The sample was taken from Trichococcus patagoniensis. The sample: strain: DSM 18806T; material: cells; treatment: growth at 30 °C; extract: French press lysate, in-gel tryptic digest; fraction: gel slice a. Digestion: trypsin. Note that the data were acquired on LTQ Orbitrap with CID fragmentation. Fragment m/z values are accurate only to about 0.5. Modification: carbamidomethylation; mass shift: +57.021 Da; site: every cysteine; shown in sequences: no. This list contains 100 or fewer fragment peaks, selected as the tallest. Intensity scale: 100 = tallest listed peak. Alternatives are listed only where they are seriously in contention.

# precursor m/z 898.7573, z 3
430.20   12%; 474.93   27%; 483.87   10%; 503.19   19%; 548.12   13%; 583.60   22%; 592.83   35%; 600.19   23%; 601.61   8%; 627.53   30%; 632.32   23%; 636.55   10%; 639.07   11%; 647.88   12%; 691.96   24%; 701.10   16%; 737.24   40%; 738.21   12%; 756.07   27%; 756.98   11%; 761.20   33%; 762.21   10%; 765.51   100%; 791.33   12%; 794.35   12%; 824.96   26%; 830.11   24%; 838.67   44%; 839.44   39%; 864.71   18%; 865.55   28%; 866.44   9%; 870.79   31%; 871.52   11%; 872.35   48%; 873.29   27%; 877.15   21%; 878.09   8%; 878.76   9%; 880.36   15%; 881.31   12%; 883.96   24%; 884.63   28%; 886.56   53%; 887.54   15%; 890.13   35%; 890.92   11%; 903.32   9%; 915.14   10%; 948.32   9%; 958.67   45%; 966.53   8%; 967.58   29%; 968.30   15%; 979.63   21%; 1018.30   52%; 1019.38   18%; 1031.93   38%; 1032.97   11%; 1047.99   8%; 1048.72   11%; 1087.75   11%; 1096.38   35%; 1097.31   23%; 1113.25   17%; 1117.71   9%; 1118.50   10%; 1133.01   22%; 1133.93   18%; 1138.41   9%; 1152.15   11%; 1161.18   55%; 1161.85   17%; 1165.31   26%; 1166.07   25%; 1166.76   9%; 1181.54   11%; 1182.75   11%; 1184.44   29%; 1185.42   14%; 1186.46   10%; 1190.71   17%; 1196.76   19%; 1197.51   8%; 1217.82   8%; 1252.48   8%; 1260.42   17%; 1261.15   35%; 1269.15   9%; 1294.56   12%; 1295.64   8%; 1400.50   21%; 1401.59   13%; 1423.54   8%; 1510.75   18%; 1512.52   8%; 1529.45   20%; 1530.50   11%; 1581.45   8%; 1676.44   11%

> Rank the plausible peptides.
TGRDGIHGATFASEEFKEEEEAQR
How sure: secure, 99%
Also possible: none

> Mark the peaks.
430.20  b4
483.87  b10^2+
503.19  y4
592.83  b12^2+
600.19  b6
632.32  y5
636.55  b13^2+
701.10  b14^2+
737.24  b7
738.21  b7 iso1
761.20  y6
762.21  y6 iso1
765.51  b15^2+
791.33  y13^2+
794.35  b8
838.67  b16^2+
864.71  y14^2+
890.13  y7
915.14  y15^2+
948.32  b10-H2O
966.53  b10
967.58  b18^2+
979.63  y17^2+
1018.30  y8
1019.38  y8 iso1
1031.93  b19^2+
1047.99  y18^2+
1096.38  b20^2+
1113.25  b11
1133.01  y20^2+
1161.18  b21^2+
1165.31  y9
1184.44  b12
1185.42  b12 iso1
1190.71  y21^2+
1196.76  b22^2+
1260.42  b23^2+
1294.56  y10
1295.64  y10 iso1
1400.50  b14
1401.59  b14 iso1
1423.54  y11
1512.52  b15-NH3
1529.45  b15
1530.50  b15 iso1
1581.45  y13
1676.44  b16

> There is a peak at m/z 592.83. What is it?
The signal at m/z 592.83 corresponds to b12^2+, namely the first 12 residues (TGRDGIHGATFA), charge 2+.